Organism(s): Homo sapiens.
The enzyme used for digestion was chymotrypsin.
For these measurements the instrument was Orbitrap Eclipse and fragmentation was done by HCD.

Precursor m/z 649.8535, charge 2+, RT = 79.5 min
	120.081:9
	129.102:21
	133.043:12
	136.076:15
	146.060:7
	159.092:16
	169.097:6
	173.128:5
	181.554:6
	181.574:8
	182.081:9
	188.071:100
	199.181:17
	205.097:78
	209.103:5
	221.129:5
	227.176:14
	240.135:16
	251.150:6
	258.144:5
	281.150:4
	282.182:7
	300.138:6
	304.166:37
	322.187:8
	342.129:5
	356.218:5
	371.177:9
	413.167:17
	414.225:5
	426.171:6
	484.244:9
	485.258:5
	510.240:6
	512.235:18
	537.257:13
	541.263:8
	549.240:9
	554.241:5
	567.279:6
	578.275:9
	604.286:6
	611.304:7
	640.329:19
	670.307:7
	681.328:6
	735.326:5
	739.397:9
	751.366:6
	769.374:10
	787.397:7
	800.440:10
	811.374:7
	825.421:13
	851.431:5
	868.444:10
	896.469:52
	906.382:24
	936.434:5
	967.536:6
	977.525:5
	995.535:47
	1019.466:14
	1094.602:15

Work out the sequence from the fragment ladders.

Precursor at m/z 649.8535 and 2+, hence neutral mass 1297.692 Da.

From the N-terminus, the b series, with one proton (1.007) as its origin:
b2 227.176: +226.169 = possibly L/I + L/I
b3 356.218: +129.042 = E
b ion 825.421: +469.203 = a gap, left open
b ion 896.469: +71.048 = A
b ion 995.535: +99.066 = V
b ion 1094.602: +99.067 = V
From the last b ion to the whole peptide (MH+ - H2O): 186.09 = W

Putting the steps together: <gap 226.169>E<gap 469.203>AVVW. This is not a full sequence.

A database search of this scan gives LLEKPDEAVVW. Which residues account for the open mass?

The gap of 226.169 is LL, calculated 226.168.
The gap of 469.203 is KPDE, calculated 469.217.
Total: 1297.692 Da calculated, 1297.692 Da from the precursor.

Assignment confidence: 0.99
Marked peaks:
205.10: y1
304.17: y2
227.18: b2
356.22: b3
825.42: b7
896.47: b8
995.54: b9
1094.60: b10
282.18: b5-H2O(2+)
977.53: b9-H2O
199.18: a2
342.13: int(PDE)
413.17: int(PDEA)
512.24: int(PDEAV)
611.30: int(PDEAVV)
159.09: imm(W)